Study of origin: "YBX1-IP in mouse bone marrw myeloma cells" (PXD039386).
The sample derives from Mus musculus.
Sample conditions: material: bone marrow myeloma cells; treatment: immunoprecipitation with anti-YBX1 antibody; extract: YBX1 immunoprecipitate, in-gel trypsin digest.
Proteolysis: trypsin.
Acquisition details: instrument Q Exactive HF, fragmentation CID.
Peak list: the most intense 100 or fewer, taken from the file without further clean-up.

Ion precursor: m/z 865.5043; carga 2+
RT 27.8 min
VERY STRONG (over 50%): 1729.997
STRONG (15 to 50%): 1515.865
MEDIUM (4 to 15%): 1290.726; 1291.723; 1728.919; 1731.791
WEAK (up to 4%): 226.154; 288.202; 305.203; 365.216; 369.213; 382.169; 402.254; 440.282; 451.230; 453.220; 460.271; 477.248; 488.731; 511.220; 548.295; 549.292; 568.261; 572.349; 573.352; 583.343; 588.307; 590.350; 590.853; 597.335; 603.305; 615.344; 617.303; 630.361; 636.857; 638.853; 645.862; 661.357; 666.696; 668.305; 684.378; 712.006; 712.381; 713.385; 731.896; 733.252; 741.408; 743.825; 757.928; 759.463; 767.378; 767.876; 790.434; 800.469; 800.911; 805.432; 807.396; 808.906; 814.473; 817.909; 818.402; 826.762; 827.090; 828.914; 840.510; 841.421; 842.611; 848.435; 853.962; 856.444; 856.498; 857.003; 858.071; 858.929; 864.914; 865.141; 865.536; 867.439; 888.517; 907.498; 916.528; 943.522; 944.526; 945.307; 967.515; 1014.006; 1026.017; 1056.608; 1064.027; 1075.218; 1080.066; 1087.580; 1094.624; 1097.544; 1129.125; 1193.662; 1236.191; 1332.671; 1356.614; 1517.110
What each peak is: [(288.202, "y2"), (630.361, "y5"), (814.473, "y7"), (943.522, "y8"), (1056.608, "y9"), (1193.662, "y10"), (597.335, "y10^2+"), (1290.726, "y11"), (645.862, "y11^2+"), (1515.865, "y13"), (440.282, "b4"), (916.528, "b8"), (636.857, "y11-H2O^2+"), (713.385, "b13-NH3^2+"), (856.498, "parent-H2O^2+"), (1729.997, "parent"), (451.230, "internal HLEA"), (477.248, "internal PHLE"), (573.352, "internal PKPHL"), (857.003, "parent-H2O^2+ M+1"), (944.526, "y8 M+1")]
Match: TLPKPHLEAIVENLR (probable)
Elemental formula: C78H132N22O22
Calculated monoisotopic mass: 1728.9887 Da
Precursor error: +3.1 ppm
Explained intensity: 68%
Cleavages seen: 8 of 14
Source protein: ATP-dependent 6-phosphofructokinase, liver type (Pfkl, P12382)
Measured neutral mass: 1728.994 Da
Order not fixed by the main ion series: T1-L2, P3-K4, A9-I10, V11-N13, L14-R15